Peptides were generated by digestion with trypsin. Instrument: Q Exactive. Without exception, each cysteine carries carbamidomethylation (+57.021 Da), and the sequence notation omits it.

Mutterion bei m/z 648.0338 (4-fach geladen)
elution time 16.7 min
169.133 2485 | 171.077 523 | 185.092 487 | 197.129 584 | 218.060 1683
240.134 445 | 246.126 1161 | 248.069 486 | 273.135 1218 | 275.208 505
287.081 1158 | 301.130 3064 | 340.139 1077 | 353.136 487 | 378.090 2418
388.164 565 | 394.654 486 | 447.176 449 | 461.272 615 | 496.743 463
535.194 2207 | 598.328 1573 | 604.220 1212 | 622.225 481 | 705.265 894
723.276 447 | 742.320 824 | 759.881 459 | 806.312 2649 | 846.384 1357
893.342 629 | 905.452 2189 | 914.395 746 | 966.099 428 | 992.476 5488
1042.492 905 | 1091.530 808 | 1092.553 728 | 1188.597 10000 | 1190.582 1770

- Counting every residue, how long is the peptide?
  Length: 23 residues.

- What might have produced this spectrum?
  HYSM[Oxidation]STTSCGCLPVSGSYHGEKK (0.99)

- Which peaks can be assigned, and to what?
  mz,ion
169.133,int PV-CO
197.129,int PV
218.060,int CG
248.069,int SC
273.135,a2
275.208,y2
301.130,b2
353.136,b6-H2O(2+)
378.090,int CGC
388.164,b3
447.176,b8-H2O(2+)
461.272,y4
496.743,y9(2+)
535.194,b4
598.328,y5
604.220,b5-H2O
622.225,b5
705.265,b6-H2O
723.276,b6
759.881,y14(2+)
806.312,b7-H2O
893.342,b8-H2O
905.452,y8
992.476,y9
1091.530,y10
1188.597,y11

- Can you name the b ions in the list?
  b2, b3, b4, b5 and b6.

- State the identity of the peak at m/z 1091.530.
  Peak at m/z 1091.530, assigned y10: the last 10 residues (VSGSYHGEKK), charge 1+.

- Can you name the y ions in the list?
  y2, y4, y5, y8, y9, y10, y11 and y14.

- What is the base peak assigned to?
  The ion y11 gives the peak at m/z 1188.597; it corresponds to the last 11 residues (PVSGSYHGEKK), charge 1+.